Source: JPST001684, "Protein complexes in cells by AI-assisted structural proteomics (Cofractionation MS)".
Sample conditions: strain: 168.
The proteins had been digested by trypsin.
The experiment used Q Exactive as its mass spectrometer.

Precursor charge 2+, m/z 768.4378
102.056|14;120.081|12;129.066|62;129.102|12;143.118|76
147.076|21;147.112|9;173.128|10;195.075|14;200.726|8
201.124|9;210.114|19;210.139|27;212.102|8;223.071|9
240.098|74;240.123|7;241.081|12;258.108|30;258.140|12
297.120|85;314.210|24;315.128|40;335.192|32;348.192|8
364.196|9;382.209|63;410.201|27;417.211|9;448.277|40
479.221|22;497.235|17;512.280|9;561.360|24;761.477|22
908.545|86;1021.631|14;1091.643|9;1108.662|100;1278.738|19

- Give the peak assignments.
  1108.662 y10, 908.545 y8, 297.120 b3-H2O, 240.098 b2-H2O, 315.128 b3, 448.277 y4, 335.192 y3, 258.108 b2, 410.201 b4-H2O, 561.360 y5, 314.210 int. ISI, 761.477 y7, 497.235 b5-H2O, 1021.631 y9, 102.056 a1, 120.081 imm(F), 129.102 y1-H2O, 241.081 b2-NH3, 173.128 int. IS-CO, 147.112 y1, 1091.643 y10-NH3, 201.124 int. IS, 348.192 int. SIF

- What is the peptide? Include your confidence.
  - EQGISIFSILLSTK (prob. 0.99)

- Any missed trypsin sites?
  Zero missed sites.

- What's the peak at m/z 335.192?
  Ion: y3. m/z: 335.192. Corresponds to the last 3 residues (STK), charge 1+.

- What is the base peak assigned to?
  At m/z 1108.662 the ion is y10, which denotes the last 10 residues (SIFSILLSTK), charge 1+.